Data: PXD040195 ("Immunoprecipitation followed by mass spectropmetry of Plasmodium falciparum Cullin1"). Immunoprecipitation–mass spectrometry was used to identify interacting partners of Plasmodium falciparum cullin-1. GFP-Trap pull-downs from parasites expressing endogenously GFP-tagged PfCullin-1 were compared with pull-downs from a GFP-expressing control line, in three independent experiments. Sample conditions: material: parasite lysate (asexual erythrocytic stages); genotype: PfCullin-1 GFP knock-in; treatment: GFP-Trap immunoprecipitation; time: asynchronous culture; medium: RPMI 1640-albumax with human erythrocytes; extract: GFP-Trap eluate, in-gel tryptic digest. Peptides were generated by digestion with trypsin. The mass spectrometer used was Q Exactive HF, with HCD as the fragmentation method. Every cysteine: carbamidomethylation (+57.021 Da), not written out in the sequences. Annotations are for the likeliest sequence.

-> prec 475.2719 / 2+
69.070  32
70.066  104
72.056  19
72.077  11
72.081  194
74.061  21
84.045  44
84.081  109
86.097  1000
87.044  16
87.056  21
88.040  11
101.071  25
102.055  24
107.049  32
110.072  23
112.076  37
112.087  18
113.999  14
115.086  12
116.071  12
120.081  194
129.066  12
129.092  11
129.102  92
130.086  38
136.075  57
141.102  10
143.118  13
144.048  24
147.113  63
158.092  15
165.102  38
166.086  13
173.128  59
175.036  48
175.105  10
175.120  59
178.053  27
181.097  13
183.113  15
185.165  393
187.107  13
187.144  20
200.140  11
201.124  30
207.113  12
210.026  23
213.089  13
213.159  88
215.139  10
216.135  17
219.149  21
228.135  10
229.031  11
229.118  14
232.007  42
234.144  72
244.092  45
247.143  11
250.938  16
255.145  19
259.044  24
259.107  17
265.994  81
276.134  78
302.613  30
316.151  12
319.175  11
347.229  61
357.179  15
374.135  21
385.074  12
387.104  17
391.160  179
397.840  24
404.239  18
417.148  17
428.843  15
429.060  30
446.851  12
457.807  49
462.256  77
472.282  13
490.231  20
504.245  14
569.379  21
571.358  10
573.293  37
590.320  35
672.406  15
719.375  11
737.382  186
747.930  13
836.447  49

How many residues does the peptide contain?
It has 8 residues.

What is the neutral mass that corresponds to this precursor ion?
From (m/z − 1.00728) × 2 we get 948.529 Da.

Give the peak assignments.
147.113 (y1 +K); 234.144 (y2 +S); 347.229 (y3 +L); 462.256 (y4 +D); 590.320 (y5 +Q); 737.382 (y6 +F); 836.447 (y7 +V); 213.159 (b2 +IV); 129.102 (y1-H2O); 130.086 (y1-NH3); 216.135 (y2-H2O); 573.293 (y5-NH3); 719.375 (y6-H2O); 185.165 (a2); 173.128 (internal LS-CO); 183.113 (internal LS-H2O); 201.124 (internal LS); 219.149 (internal VF-CO); 229.118 (internal DL); 244.092 (internal QD); 247.143 (internal VF); 276.134 (internal FQ); 316.151 (internal DLS); 357.179 (internal QDL); 391.160 (internal FQD); 490.231 (internal VFQD); 504.245 (internal FQDL); 72.081 (immonium V); 84.045 (immonium Q-NH3); 84.081 (immonium K-NH3); 86.097 (immonium L/I); 88.040 (immonium D); 101.071 (immonium Q); 120.081 (immonium F)

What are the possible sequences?
#1 IVFQDLSK | 0.99

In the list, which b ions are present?
b2.

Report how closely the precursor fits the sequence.
theoretical_mz=475.2713; error=+1.3 ppm.

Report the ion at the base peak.
The signal at m/z 86.097 corresponds to immonium L/I, namely the immonium ion of leucine or isoleucine.

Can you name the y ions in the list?
y1, y2, y3, y4, y5, y6 and y7.